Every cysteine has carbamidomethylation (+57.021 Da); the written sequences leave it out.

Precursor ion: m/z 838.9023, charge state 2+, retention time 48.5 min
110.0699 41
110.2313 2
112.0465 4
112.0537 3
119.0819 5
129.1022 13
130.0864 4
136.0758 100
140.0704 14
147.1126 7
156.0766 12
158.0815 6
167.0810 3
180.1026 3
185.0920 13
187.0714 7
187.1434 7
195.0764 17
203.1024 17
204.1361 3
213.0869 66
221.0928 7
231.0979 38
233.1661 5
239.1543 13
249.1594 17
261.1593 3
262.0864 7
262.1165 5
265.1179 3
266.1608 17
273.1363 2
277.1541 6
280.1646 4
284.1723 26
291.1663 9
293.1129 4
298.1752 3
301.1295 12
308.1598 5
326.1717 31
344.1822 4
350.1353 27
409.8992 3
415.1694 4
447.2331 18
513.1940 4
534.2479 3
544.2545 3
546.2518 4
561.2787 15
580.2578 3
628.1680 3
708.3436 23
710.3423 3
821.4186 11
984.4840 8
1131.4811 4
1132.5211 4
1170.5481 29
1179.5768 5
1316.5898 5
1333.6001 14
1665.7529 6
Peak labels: 110.0699 immonium H, 129.1022 y1-18, 130.0864 y1-17, 136.0758 immonium Y, 147.1126 y1, 187.0714 int GE, 203.1024 a2, 213.0869 b2-18, 221.0928 int YG, 231.0979 b2, 233.1661 int IF-28, 249.1594 int IY-28, 261.1593 int IF, 262.1165 int FN, 265.1179 int EY-28, 266.1608 y2-18, 277.1541 int IY, 284.1723 y2, 293.1129 int EY, 301.1295 int YH, 326.1717 b3-18, 344.1822 b3, 350.1353 int YGE, 415.1694 int NYH, 447.2331 y3, 513.1940 int YGEY, 544.2545 y4-17, 546.2518 b5-18, 561.2787 y4, 708.3436 y5, 821.4186 y6, 984.4840 y7, 1170.5481 y9, 1316.5898 y10-17, 1333.6001 y10
Call: ETIYGEYIFNYHK (prob. 0.99)
Formula: C80H109N17O23; Calculated monoisotopic mass: 1675.7882 Da; Precursor mass error: +1.1 ppm; Explained intensity: 78%; Bond coverage: 10 of 12; Protein match: Arginine deiminase (arcA, S6A2A1); Residues: 184-196; Observed mass: 1675.790 Da

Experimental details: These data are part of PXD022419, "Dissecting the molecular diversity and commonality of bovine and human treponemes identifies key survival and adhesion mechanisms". Sample details: organism: Treponema pedis; material: cell pellet. Digestion was done with trypsin. Data were collected on Q Exactive.